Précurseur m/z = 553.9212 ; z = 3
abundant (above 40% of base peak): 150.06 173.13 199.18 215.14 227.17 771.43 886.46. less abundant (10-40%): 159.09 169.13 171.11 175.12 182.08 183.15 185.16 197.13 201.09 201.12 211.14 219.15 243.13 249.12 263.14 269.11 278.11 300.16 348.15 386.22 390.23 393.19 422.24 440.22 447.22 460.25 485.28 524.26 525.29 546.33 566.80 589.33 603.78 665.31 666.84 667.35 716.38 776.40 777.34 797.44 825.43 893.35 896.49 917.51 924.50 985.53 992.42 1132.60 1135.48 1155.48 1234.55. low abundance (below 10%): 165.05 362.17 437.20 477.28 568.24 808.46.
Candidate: LEYNYNSHNVYIM, probability 0.75
What each peak is: {"y_1+": 150.06, "a_2+": 215.14, "b_2+": 243.13, "y_2+": 263.14, "b_9++": 568.24, "b_9+": 1135.48, "b_10+": 1234.55}

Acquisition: The sample analysed here came from Nicotiana benthamiana. Cleaved with trypsin. How were the spectra acquired? On Q Exactive, using HCD.